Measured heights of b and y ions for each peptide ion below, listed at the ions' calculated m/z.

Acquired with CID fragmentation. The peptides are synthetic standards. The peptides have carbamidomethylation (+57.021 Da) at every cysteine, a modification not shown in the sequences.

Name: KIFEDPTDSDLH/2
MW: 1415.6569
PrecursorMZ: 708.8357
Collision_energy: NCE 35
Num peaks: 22
242.186 2 b2
269.161 26 y2
384.188 2 y3
389.255 3 b3
471.220 25 y4
518.297 9 b4
586.247 3 y5
588.246 2 y10++
631.301 3 b11++
633.324 66 b5
644.788 4 y11++
687.294 7 y6
784.347 100 y7
831.425 3 b7
899.374 31 y8
946.452 39 b8
1028.417 16 y9
1033.484 3 b9
1148.511 57 b10
1175.485 48 y10
1261.595 56 b11
1288.569 19 y11

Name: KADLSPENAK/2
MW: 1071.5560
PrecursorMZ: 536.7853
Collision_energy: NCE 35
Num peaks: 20
200.139 10 b2
218.150 4 y2
258.145 2 b5++
315.166 28 b3
332.193 14 y3
428.250 19 b4
437.219 3 y8++
461.235 4 y4
463.733 7 b9++
472.738 11 y9++
515.282 25 b5
558.288 65 y5
612.335 3 b6
645.320 73 y6
741.378 24 b7
758.404 57 y7
855.421 13 b8
873.431 75 y8
926.458 24 b9
944.468 100 y9

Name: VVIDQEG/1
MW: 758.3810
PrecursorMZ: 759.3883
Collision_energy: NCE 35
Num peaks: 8
312.228 3 b3
333.140 7 y3
427.255 6 b4
448.167 15 y4
555.314 34 b5
561.251 29 y5
660.320 1 y6
684.356 100 b6

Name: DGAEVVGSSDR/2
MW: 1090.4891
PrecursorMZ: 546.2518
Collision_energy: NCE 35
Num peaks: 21
173.056 2 b2
175.119 1 y1
244.093 10 b3
290.146 4 y2
310.654 2 y6++
373.135 20 b4
377.178 12 y3
424.709 3 y8++
460.228 3 y9++
464.210 20 y4
472.204 56 b5
488.738 1 y10++
521.231 100 y5
571.272 61 b6
620.300 90 y6
628.294 14 b7
715.326 9 b8
719.368 32 y7
802.358 3 b9
848.411 17 y8
917.385 2 b10

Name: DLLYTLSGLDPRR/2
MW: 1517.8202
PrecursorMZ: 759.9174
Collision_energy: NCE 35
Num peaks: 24
229.118 2 b2
342.202 5 b3
428.273 100 y3
457.264 1 y8++
505.266 2 b4
507.788 2 y9++
543.300 5 y4
589.320 6 y10++
606.313 6 b5
645.862 6 y11++
656.384 4 y5
672.862 1 b12++
702.404 24 y12++
713.405 5 y6
719.397 8 b6
800.437 5 y7
806.429 7 b7
863.451 6 b8
913.521 2 y8
976.535 11 b9
1014.569 3 y9
1091.562 11 b10
1177.632 1 y10
1344.716 4 b12

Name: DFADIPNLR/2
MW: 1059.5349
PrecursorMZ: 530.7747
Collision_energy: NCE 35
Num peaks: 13
175.119 2 y1
263.103 20 b2
334.140 12 b3
399.727 2 y7++
402.246 2 y3
449.167 20 b4
473.261 2 y8++
499.299 100 y4
562.251 62 b5
612.383 17 y5
727.410 26 y6
798.447 34 y7
886.430 1 b8